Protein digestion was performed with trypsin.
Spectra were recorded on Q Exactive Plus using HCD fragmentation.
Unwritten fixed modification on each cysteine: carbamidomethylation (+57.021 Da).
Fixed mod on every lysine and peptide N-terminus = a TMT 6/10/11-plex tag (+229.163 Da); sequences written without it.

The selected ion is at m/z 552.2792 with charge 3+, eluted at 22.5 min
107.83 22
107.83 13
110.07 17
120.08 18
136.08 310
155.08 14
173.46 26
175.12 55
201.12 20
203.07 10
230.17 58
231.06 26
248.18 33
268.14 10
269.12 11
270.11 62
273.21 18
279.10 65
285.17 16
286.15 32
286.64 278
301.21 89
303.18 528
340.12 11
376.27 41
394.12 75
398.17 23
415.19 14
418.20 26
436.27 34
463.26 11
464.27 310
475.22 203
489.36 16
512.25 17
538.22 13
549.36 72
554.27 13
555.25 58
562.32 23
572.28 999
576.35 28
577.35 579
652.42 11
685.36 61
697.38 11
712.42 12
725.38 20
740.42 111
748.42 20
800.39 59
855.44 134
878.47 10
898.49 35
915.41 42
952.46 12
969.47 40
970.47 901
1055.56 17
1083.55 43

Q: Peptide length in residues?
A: It has 12 residues.

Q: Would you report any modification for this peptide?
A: No, none.

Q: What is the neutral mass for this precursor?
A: 1653.816 Da = 3 × (m/z − 1.00728).

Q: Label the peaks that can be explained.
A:
- y1, 175.12
- y2, 303.18
- y3, 418.20
- y4, 475.22
- y5, 572.28
- y5^2, 286.64
- y6, 685.36
- y7, 800.39
- y8, 915.41
- b1, 301.21
- b2, 464.27
- b3, 577.35
- b4, 740.42
- b5, 855.44
- b6, 970.47
- b7, 1083.55
- y2-H2O, 285.17
- y2-NH3, 286.15
- y5-H2O, 554.27
- y5-NH3, 555.25
- b6-H2O, 952.46
- a1, 273.21
- a2, 436.27
- a3, 549.36
- a4, 712.42
- a7, 1055.56
- internal-PG, 155.08
- internal-DD-CO, 203.07
- internal-DD, 231.06
- internal-PGD, 270.11
- internal-YD, 279.10
- internal-YDD, 394.12
- internal-PGDQ, 398.17
- Y immonium, 136.08
- tag ion, 230.17

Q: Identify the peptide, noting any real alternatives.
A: {"AYIYDDLPGDQR": 0.99}

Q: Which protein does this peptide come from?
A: Acireductone dioxygenase (ADI1, G0S532, Chaetomium thermophilum), residues 3 to 14.